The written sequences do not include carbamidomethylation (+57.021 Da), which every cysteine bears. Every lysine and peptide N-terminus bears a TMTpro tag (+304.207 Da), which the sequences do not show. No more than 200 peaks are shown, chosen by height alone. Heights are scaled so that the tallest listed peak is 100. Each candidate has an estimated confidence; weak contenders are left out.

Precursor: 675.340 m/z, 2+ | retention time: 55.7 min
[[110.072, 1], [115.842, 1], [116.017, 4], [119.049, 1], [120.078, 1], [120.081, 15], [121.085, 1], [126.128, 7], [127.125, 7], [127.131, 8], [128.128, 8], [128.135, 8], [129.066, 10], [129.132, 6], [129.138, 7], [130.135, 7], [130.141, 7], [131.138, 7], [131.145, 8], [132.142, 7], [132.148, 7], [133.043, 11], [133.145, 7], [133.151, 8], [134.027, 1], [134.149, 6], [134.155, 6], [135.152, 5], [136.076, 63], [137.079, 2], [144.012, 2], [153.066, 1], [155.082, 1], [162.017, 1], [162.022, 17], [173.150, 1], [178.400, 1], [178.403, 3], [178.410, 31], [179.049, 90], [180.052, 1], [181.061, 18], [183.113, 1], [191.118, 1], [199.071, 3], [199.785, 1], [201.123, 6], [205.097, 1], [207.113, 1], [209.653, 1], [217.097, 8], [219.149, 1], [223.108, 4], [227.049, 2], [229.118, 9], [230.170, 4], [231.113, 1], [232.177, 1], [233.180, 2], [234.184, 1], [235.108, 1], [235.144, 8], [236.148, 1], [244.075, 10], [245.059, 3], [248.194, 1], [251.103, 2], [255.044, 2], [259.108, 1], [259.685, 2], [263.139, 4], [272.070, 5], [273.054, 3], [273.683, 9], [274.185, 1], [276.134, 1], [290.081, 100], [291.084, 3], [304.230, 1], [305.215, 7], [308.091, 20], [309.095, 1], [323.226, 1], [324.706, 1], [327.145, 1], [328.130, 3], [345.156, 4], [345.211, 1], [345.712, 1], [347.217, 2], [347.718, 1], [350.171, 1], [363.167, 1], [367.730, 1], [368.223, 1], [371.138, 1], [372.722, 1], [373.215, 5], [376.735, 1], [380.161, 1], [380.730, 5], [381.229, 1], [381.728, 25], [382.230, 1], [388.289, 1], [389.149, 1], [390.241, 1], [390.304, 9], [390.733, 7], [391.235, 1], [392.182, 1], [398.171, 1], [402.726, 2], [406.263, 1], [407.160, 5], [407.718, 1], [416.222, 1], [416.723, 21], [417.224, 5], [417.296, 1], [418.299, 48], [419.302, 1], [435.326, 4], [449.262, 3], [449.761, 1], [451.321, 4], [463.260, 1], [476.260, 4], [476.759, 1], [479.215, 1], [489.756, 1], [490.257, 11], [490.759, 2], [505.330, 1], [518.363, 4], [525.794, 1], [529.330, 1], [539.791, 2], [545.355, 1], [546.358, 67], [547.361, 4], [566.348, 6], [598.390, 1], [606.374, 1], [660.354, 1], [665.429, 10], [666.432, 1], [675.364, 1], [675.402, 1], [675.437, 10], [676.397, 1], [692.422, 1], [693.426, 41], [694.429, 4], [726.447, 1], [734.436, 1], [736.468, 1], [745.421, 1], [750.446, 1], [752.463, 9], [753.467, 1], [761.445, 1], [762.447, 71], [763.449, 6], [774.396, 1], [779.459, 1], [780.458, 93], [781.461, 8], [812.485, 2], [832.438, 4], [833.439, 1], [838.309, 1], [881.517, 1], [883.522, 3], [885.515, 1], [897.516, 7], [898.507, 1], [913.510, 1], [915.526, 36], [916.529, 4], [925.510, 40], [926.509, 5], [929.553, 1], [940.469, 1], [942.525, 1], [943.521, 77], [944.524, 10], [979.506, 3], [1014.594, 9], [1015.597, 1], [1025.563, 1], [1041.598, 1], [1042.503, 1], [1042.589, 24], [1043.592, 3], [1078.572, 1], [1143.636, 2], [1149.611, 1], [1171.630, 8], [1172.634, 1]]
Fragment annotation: y1 +C at 179.049, y2 +E at 308.091, y3 +V at 407.160, b1 +L at 418.299, b2 +Q at 546.358, b3 +F at 693.426, b4 +S at 780.458, b5 +Y at 943.521, b6 +V at 1042.589, b7 +E at 1171.630, y2-H2O at 290.081, y3-H2O at 389.149, b2-NH3 at 529.330, b4-H2O at 762.447, b5-H2O at 925.510, b6-NH3 at 1025.563, a1 at 390.304, a2 at 518.363, a3 at 665.429, a4 at 752.463, a5 at 915.526, a6 at 1014.594, a7 at 1143.636, internal-VE-CO at 201.123, internal-FS-CO at 207.113, internal-FS-H2O at 217.097, internal-SY-CO at 223.108, internal-VE at 229.118, internal-FS at 235.108, internal-YV-CO at 235.144, internal-SY at 251.103, internal-YV at 263.139, internal-QF at 276.134, internal-QFS-H2O at 345.156, internal-SYV at 350.171, internal-QFS at 363.167, internal-FSY-H2O at 380.161, internal-YVE at 392.182, internal-FSY at 398.171, internal-SYVE at 479.215, F immonium at 120.081, C(cam) immonium at 133.043, Y immonium at 136.076, cleaved tag at 305.215, reporter ion at 126.128, reporter ion at 127.125, reporter ion at 127.131, reporter ion at 128.128, reporter ion at 128.135, reporter ion at 129.132, reporter ion at 129.138, reporter ion at 130.135, reporter ion at 130.141, reporter ion at 131.138, reporter ion at 131.145, reporter ion at 132.142, reporter ion at 132.148, reporter ion at 133.145, reporter ion at 133.151, reporter ion at 134.149, reporter ion at 134.155, reporter ion at 135.152, F immonium iso1 at 121.085, Y immonium iso1 at 137.079, y1 iso1 at 180.052, internal-YV-CO iso1 at 236.148, y2-H2O iso1 at 291.084, y2 iso1 at 309.095, b1 iso1 at 419.302, b2 iso1 at 547.361, a3 iso1 at 666.432, b3 iso1 at 694.429, a4 iso1 at 753.467, b4-H2O iso1 at 763.449, b4 iso1 at 781.461, a5 iso1 at 916.529, b5-H2O iso1 at 926.509, b5 iso1 at 944.524, a6 iso1 at 1015.597, b6 iso1 at 1043.592, b7 iso1 at 1172.634
Peptide: LQFSYVEC
Certainty: confident, 99%
Share of listed intensity explained: 77%
Backbone bonds with an ion: 7 of 7
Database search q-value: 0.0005
Protein match: Apoptosis inhibitor 5 (API5, Q9BZZ5)
Neutral mass: 1348.665 Da
Order not shown by the fragments: none

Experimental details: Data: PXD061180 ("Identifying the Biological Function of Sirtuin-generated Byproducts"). Sampled organism(s): Homo sapiens. Sample conditions: strain: HCT116; material: cell lysate; extract: soluble fraction after 48-58 °C heat gradient; multiplexed treatments: water control, O-acetyl-ADP-ribose, ADP-ribose, nicotinamide, NAD, AMP (1 mM each). Digestion enzyme: trypsin. For these measurements the instrument was Orbitrap Fusion Lumos and fragmentation was done by HCD.